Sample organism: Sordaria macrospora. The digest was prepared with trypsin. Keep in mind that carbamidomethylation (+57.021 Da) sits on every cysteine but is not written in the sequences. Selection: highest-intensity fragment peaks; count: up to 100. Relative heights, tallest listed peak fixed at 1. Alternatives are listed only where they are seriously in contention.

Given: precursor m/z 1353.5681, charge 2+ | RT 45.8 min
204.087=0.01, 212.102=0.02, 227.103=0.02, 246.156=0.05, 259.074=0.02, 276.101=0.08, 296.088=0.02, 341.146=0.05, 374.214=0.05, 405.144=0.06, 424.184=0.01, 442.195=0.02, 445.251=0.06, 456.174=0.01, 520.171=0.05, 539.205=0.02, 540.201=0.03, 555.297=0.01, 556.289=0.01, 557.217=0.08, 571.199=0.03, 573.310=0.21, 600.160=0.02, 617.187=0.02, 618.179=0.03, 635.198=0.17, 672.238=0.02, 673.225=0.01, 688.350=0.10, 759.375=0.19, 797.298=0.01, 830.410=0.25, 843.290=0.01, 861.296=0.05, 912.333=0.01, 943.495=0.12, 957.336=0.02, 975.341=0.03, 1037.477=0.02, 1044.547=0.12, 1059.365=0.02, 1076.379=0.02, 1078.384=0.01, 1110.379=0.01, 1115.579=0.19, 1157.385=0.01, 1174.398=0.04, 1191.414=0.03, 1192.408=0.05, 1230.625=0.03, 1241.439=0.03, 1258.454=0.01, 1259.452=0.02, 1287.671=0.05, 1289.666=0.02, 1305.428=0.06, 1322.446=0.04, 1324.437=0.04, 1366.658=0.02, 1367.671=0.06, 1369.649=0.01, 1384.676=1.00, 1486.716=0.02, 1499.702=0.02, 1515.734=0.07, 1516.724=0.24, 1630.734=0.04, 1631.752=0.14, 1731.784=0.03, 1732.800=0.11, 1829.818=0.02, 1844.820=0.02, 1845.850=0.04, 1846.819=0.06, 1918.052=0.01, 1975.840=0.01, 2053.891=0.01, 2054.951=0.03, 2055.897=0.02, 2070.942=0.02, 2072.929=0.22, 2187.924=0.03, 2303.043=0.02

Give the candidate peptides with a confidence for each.
  M(ox)QEDDPENTDMPGDATLAADQAQAR (prob. 99%)

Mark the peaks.
* 246.156 = y2+
* 374.214 = y3+
* 445.251 = y4+
* 573.310 = y5+
* 688.350 = y6+
* 759.375 = y7+
* 830.410 = y8+
* 943.495 = y9+
* 1044.547 = y10+
* 1115.579 = y11+
* 1230.625 = y12+
* 1384.676 = y14+
* 1515.734 = y15+
* 1630.734 = y16+
* 1731.784 = y17+
* 1845.850 = y18+
* 276.101 = b2+
* 405.144 = b3+
* 520.171 = b4+
* 635.198 = b5+
* 861.296 = b7+
* 975.341 = b8+
* 1076.379 = b9+
* 1191.414 = b10+
* 1322.446 = b11+
* 556.289 = y5-NH3+
* 1366.658 = y14-H2O+
* 1367.671 = y14-NH3+
* 2053.891 = y20-H2O+
* 212.102 = b2-CH4SO+
* 259.074 = b2-NH3+
* 341.146 = b3-CH4SO+
* 456.174 = b4-CH4SO+
* 571.199 = b5-CH4SO+
* 617.187 = b5-H2O+
* 618.179 = b5-NH3+
* 797.298 = b7-CH4SO+
* 843.290 = b7-H2O+
* 957.336 = b8-H2O+
* 1059.365 = b9-NH3+
* 1174.398 = b10-NH3+
* 1258.454 = b11-CH4SO+
* 1305.428 = b11-NH3+
* 227.103 = internal-PE
* 442.195 = internal-PENT
* 557.217 = internal-PENTD

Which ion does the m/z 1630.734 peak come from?
The annotation at m/z 1630.734 is y16+, which stands for the last 16 residues (DMPGDATLAADQAQAR), charge 1+.

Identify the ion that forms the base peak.
m/z 1384.676 is due to y14+, that is, the last 14 residues (PGDATLAADQAQAR), charge 1+.

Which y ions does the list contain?
y2, y3, y4, y5, y6, y7, y8, y9, y10, y11, y12, y14, y15, y16, y17 and y18.

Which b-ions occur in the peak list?
b2, b3, b4, b5, b7, b8, b9, b10 and b11.